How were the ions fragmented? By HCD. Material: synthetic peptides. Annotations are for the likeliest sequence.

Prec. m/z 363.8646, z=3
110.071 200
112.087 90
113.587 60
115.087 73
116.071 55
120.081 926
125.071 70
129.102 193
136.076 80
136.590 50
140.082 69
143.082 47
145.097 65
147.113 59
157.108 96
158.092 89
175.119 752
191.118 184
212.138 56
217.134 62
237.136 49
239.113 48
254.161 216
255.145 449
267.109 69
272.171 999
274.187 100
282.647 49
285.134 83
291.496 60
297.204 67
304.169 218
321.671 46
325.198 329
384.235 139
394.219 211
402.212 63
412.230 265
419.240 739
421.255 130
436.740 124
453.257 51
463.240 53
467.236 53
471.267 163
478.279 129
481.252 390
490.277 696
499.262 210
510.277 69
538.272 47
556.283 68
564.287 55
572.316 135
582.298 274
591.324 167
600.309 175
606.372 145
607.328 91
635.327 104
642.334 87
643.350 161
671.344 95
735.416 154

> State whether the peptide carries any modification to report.
No.

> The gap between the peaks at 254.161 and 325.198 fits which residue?
It works out to 71.037, which fits alanine (A) (residue mass 71.037).

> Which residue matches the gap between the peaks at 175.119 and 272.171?
The step is 97.052; proline (P) has residue mass 97.053 and matches it.

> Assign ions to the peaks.
y1+ +R at 175.119, y2+ +P at 272.171, y2++ at 136.590, y3+ +F at 419.240, y4+ +A at 490.277, y5+ +T at 591.324, b2+ +RP at 254.161, b3+ +A at 325.198, b4+ +S at 412.230, b5+ +S at 499.262, b6+ +T at 600.309, b7+ +A at 671.344, y1-H2O+ at 157.108, y1-NH3+ at 158.092, y2-NH3+ at 255.145, y3-NH3+ at 402.212, b2-NH3+ at 237.136, b4-H2O+ at 394.219, b5-H2O+ at 481.252, b6-H2O+ at 582.298, a3+ at 297.204, a4+ at 384.235, a5+ at 471.267, a6+ at 572.316, a7+ at 643.350, Imm-R-NH3 at 112.087, Imm-F at 120.081

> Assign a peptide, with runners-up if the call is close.
* RPASSTAFPR, confident

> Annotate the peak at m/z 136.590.
The ion at m/z 136.590 is y2++, corresponding to the last 2 residues (PR), charge 2+.

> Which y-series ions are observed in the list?
y1, y2, y3, y4 and y5.

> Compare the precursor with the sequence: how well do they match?
Calc. m/z 363.8648, error -0.7 ppm.

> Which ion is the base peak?
The identity of the m/z 272.171 peak is y2+: the last 2 residues (PR), charge 1+.